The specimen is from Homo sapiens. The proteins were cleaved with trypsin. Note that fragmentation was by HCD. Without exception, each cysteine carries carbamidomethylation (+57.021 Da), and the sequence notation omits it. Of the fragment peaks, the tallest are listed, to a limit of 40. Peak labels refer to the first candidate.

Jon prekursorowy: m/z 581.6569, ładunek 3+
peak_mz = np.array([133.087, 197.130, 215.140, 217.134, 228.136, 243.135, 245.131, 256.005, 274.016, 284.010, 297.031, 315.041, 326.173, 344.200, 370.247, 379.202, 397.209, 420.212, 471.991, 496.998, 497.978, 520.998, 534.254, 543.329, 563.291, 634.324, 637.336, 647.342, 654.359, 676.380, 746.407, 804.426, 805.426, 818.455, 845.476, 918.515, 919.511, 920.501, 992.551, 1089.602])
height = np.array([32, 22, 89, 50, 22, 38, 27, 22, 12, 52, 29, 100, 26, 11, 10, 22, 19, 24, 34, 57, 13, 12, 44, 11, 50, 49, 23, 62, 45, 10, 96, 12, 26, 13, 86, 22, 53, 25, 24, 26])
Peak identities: 746.407 y7, 845.476 y8, 647.342 y6, 654.359 b7, 534.254 y5, 1089.602 y10, 420.212 y4, 992.551 y9, 637.336 b7-17, 228.136 b2, 344.200 internal PFV
Leading candidate: VQGIAGQPFVVLNSGEK (prob. 99%)
Mods: none | Elemental formula: C78H127N21O24 | Error: +7.2 ppm | Species: Homo sapiens | Order taken from the database: V1-Q2, G3-Q7, S14-K17